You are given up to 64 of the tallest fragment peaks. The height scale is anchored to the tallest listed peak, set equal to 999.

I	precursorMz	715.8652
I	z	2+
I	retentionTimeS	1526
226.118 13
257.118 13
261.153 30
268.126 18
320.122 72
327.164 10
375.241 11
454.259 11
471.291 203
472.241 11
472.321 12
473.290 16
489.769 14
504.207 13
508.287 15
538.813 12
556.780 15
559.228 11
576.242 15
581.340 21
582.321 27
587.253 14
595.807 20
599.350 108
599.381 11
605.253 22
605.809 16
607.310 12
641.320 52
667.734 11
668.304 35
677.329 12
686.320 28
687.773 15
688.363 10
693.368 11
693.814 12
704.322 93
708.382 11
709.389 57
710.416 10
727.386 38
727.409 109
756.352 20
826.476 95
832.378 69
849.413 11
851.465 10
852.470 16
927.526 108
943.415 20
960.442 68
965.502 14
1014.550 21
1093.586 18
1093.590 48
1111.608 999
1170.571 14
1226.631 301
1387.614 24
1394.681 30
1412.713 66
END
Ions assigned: 226.118 [internal-QP] | 261.153 [y2] | 320.122 [b3] | 454.259 [y4-NH3] | 471.291 [y4] | 504.207 [b5] | 582.321 [y5-NH3] | 587.253 [b6-H2O] | 599.350 [y5] | 605.253 [b6] | 641.320 [internal-PSTVQQ] | 686.320 [b7-H2O] | 704.322 [b7] | 727.409 [y6] | 826.476 [y7] | 832.378 [b8] | 927.526 [y8] | 943.415 [b9-NH3] | 960.442 [b9] | 1014.550 [y9] | 1093.590 [y10-H2O] | 1111.608 [y10] | 1170.571 [b11] | 1226.631 [y11]
Candidate peptides:
- GFDPSTVQQPINK (very high)
Chemical formula: C63H99N17O21; Precursor mass error: -3.0 ppm; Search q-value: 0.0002; Protein: Valine--tRNA ligase (valS, Q9A8N3); Protein's organism: Caulobacter vibrioides; Observed mass: 1429.716 Da; Cleavage: one end was not made by the enzyme; Residues whose order the peaks leave open: G1-F2, P10-I11, N12-K13

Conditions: The biological material was derived from Caulobacter vibrioides NA1000. Conditions of this sample: strain: NA1000; medium: PYE. Digest: trypsin. For these measurements the instrument was timsTOF Pro.